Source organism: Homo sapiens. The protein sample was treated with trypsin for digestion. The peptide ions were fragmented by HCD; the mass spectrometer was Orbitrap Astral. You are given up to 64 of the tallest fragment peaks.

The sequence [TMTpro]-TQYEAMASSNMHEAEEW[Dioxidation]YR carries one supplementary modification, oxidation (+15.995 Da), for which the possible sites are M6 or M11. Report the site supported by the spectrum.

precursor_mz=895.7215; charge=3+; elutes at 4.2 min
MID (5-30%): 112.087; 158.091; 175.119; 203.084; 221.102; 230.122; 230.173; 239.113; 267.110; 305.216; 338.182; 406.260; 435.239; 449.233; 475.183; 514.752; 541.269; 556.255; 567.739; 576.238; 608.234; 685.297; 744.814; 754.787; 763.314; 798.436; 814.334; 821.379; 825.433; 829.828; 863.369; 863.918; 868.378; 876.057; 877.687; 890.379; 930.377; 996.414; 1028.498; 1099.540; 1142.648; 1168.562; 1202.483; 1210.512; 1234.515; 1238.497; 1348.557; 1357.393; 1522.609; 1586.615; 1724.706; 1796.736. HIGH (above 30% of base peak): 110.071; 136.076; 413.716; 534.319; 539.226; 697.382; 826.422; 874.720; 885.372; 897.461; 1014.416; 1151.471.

Site = M11; peptide = [TMTpro]-TQYEAMASSNM[Oxidation]HEAEEW[Dioxidation]YR. b6 at 1028.498, b7 at 1099.540 and y12 at 1586.615 can be explained by M11 but not by M6.

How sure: 90%
Assigned peaks:
175.119 y1
338.182 y2
556.255 y3
685.297 y4
814.334 y5
885.372 y6
1014.416 y7
1151.471 y8
576.238 y8^2+
1586.615 y12
930.377 y15^2+
406.260 b1
534.319 b2
697.382 b3
826.422 b4
897.461 b5
1028.498 b6
1099.540 b7
158.091 y1-17
539.226 y3-17
996.414 y7-18
1234.515 y9-64
1348.557 y10-64
1522.609 y12-64
1168.562 b8-18
203.084 int(AM)
239.113 int(HE-28)
267.110 int(HE)
110.071 immonium H
112.087 immonium R-17
136.076 immonium Y
305.216 whole tag